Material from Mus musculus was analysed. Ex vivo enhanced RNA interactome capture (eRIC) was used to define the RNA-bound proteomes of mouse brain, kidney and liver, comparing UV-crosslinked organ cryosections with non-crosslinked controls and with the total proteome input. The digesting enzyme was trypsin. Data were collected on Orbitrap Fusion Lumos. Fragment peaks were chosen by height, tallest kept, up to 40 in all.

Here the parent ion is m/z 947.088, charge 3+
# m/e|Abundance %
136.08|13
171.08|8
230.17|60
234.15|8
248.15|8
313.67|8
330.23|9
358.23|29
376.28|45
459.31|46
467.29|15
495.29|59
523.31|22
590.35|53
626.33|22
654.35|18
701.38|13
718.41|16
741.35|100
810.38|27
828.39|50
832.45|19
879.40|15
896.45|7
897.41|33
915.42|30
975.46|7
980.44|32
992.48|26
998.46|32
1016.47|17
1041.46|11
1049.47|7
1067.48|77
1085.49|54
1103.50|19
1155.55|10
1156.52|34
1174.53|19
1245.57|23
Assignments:
ion	m/z
y1 +K[+229.1629]	376.28
y2 +M[+15.9949]	523.31
y3 +M	654.35
y5 +NQ	896.45
b1 +[+229.1629]-Q	358.23
b2 +H	495.29
b2^2	248.15
b3 +M	626.33
b3^2	313.67
b4 +D	741.35
b5 +S	828.39
b6 +S	915.42
b7 +T	1016.47
b8 +S	1103.50
b9 +A	1174.53
b10 +A	1245.57
y2-CH4SO	459.31
y3-CH4SO	590.35
y4-CH4SO	718.41
y5-CH4SO	832.45
y6-CH4SO	992.48
y7-CH4SO	1155.55
b5-H2O	810.38
b6-H2O	897.41
b7-H2O	998.46
b8-H2O	1085.49
b9-H2O	1156.52
a1	330.23
a2	467.29
Imm-Y	136.08
cleaved tag	230.17
Likeliest peptide: [+229.1629]-QHMDSSTSAASSSNYC[+57.0215]NQMM[+15.9949]K[+229.1629] [fairly confident]
Elemental formula: C107[13C]8H185N31[15N]2O42S4
Intensity explained: 84%
Source protein: Ribonuclease pancreatic (RNASE1, P61823)
Location: 37-57
Protein's organism: Bos taurus
Neutral mass: 2838.242 Da
Order taken from the database: S11-C16, N17-Q18